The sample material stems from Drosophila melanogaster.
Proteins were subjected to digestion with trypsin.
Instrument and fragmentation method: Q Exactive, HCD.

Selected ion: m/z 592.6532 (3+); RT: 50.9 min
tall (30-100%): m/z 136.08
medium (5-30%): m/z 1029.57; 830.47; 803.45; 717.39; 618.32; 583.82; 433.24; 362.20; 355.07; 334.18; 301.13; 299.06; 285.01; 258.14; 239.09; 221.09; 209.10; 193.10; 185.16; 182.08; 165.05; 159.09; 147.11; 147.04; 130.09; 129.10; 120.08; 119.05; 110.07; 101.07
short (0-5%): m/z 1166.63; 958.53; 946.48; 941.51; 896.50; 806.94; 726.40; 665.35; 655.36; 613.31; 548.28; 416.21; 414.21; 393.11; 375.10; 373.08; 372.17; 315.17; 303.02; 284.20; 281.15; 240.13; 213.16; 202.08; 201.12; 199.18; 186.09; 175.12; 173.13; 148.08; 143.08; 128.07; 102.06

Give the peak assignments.
y1 +K = 147.11 | y3 +SQ = 362.20 | y4 +A = 433.24 | y5 2+ +Q = 281.15 | y6 +G = 618.32 | y7 +V = 717.39 | y8 +L = 830.47 | y9 +Q = 958.53 | y10 +A = 1029.57 | y11 +H = 1166.63 | y11 2+ = 583.82 | y12 2+ +Y = 665.35 | y15 2+ +GLI = 806.94 | b2 +YG = 221.09 | b3 +L = 334.18 | b8 = 946.48 | y1-H2O = 129.10 | y1-NH3 = 130.09 | y2-NH3 = 258.14 | y4-NH3 = 416.21 | y9-NH3 = 941.51 | a2 = 193.10 | int LV-CO = 185.16 | int GQ = 186.09 | int HA = 209.10 | int LV = 213.16 | int GLI = 284.20 | int YH = 301.13 | int YHA = 372.17 | int IYH = 414.21 | imm Q = 101.07 | imm H = 110.07 | imm Y = 136.08

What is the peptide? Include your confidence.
{"YGLIYHAQLVGQASQK": 0.99}

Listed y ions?
y1, y3, y4, y5, y6, y7, y8, y9, y10, y11, y12 and y15.

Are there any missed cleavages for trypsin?
No missed sites.

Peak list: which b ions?
b2, b3 and b8.

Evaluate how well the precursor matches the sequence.
The m/z should be 592.6528 in theory, so the error is +0.6 ppm.